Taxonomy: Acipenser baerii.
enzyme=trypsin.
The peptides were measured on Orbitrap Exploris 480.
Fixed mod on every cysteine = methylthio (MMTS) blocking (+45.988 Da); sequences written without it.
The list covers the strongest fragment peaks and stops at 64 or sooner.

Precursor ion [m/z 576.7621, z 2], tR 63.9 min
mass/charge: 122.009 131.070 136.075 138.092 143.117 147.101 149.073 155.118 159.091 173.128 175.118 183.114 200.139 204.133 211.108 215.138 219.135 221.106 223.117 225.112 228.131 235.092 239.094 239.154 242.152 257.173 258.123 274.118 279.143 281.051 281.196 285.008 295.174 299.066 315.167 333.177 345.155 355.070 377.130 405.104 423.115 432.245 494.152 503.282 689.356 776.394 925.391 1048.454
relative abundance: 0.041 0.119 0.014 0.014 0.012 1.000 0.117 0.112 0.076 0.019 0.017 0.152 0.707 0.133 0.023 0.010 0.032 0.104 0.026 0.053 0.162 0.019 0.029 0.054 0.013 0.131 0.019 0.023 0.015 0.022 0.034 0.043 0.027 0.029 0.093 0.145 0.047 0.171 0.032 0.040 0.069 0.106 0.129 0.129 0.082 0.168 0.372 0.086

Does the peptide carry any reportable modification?
No, none to report.

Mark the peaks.
200.139: a2; 925.391: y8; 776.394: y7; 228.131: b2; 333.177: y3; 204.133: y2; 494.152: CSWA internal; 503.282: y5; 432.245: y4; 315.167: y3-H2O; 689.356: y6; 159.091: imm. W; 423.115: CSW internal; 345.155: SWA internal; 405.104: CSW-H2O internal; 377.130: b3; 211.108: b2-NH3; 274.118: SW internal; 258.123: WA internal

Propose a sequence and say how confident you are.
NLCSWAVEGK
Estimated probability: 99%

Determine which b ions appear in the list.
b2 and b3.

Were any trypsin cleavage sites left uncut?
Missed sites: 0.

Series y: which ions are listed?
y2, y3, y4, y5, y6, y7 and y8.

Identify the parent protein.
ES1 protein-like, mitochondrial (EOD39_11754, A0A444UMU3, Acipenser ruthenus), residues 101 to 110; it is shared, with other genes numbering 1.